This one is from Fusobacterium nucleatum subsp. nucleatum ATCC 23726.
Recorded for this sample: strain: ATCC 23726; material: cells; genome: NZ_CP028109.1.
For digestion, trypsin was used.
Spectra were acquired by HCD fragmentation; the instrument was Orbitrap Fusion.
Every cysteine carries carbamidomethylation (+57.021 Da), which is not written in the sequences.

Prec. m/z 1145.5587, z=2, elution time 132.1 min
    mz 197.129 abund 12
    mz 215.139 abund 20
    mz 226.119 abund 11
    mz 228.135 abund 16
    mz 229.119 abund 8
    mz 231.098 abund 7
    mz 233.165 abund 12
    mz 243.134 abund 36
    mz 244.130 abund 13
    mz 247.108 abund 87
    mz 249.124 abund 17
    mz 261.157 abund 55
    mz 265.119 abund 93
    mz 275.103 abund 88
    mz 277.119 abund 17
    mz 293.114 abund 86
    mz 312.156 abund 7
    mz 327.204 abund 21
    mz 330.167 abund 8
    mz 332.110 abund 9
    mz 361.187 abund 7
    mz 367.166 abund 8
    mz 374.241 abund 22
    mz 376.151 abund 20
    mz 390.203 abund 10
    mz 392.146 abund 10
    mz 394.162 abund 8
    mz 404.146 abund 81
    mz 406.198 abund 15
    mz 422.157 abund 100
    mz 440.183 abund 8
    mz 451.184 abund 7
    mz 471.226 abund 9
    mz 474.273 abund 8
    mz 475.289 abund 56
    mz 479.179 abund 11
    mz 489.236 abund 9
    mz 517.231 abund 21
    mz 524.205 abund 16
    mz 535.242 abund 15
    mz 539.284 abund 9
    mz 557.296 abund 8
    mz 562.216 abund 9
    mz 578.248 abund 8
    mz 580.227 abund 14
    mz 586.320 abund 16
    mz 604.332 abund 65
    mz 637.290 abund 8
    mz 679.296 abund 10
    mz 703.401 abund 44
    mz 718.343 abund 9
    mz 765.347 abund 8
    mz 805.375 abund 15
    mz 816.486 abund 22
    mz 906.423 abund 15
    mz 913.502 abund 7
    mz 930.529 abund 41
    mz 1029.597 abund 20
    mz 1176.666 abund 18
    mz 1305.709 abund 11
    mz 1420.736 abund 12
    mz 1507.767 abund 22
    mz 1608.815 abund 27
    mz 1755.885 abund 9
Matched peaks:
mz,ion
197.13,internal TL-18
215.14,internal TL
228.14,internal NL
229.12,internal VE
231.10,internal ET
243.13,internal EL
244.13,y2-17
249.12,internal FT
261.16,y2
265.12,a2
275.10,b2-18
277.12,internal EF
293.11,b2
312.16,internal VET-18
327.20,internal VNL
330.17,internal VET
332.11,internal SDE
361.19,internal FVN
374.24,y3
390.20,internal ELF
392.15,internal DEF
394.16,a3
404.15,b3-18
406.20,internal YEL
422.16,b3
451.18,internal FTSD
474.27,internal FVNL
475.29,y4
479.18,internal SDEF
517.23,b4-18
535.24,b4
586.32,y5-18
604.33,y5
703.40,y6
765.35,b6-18
816.49,y7
913.50,y8-17
930.53,y8
1029.60,y9
1176.67,y10
1305.71,y11
1420.74,y12
1507.77,y13
1608.82,y14
1755.89,y15
Best match: EYELFTSDEFVNLVETLNK
Match confidence: firm
Formula: C104H156N22O36
Theoretical neutral mass: 2289.1053 Da
Precursor error: -1.1 ppm
Matched intensity: 81%
Bond coverage: 16 of 18
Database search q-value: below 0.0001
Precursor neutral mass: 2289.103 Da